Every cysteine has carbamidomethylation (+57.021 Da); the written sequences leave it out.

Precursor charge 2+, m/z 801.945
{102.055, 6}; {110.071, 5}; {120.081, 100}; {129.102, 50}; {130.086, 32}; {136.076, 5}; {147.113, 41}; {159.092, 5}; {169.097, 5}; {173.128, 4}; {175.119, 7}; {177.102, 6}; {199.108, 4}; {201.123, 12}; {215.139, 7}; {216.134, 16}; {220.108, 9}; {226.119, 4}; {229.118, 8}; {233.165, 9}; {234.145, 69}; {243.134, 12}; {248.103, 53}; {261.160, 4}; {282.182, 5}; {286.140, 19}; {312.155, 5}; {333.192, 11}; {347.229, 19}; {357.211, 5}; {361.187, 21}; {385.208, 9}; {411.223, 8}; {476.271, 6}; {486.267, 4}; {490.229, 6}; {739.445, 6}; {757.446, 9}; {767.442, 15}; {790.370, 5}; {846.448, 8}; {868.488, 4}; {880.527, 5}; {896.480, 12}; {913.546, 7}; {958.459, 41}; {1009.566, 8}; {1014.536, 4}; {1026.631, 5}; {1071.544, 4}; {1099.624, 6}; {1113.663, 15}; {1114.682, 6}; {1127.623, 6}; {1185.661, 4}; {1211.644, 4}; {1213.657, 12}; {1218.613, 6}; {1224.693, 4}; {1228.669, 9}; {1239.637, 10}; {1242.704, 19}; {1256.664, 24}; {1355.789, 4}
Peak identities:
m/z 102.055: imm E
m/z 120.081: imm F
m/z 129.102: y1-H2O
m/z 130.086: y1-NH3
m/z 147.113: y1
m/z 169.097: PA internal
m/z 173.128: SI-CO internal
m/z 201.123: SI internal
m/z 215.139: IE-CO internal
m/z 216.134: y2-H2O
m/z 220.108: a2
m/z 233.165: FI-CO internal
m/z 234.145: y2
m/z 243.134: IE internal
m/z 248.103: b2
m/z 261.160: FI internal
m/z 282.182: PAL internal
m/z 333.192: a3
m/z 347.229: y3
m/z 361.187: b3
m/z 411.223: PALE internal
m/z 476.271: y4
m/z 486.267: ESIR internal
m/z 490.229: b4
m/z 757.446: y7
m/z 846.448: b7
m/z 913.546: y8
m/z 1014.536: b9
m/z 1026.631: y9
m/z 1099.624: a10
m/z 1113.663: y10
m/z 1127.623: b10
m/z 1224.693: y11-H2O
m/z 1228.669: a11
m/z 1239.637: b11-NH3
m/z 1242.704: y11
m/z 1256.664: b11
m/z 1355.789: y12
Assignment: [Carbamyl]-GFIESIRPALELSK
Certainty: confident, 99%
Molecular formula: C72H119N19O22
Theoretical neutral mass: 1601.8777 Da
Intensity explained: 75%
Cleavages seen: 11 of 13
Organism: Homo sapiens
Neutral mass: 1601.875 Da

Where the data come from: The sample comes from Homo sapiens. Recorded for this sample: clinical group: histologically normal; time: adult; material: monocytes; extract: basic reversed-phase peptide fractionation; method: basic reversed-phase fractionation, LTQ Orbitrap Velos; fraction: 02. The digesting enzyme was trypsin. The fragments were produced by HCD.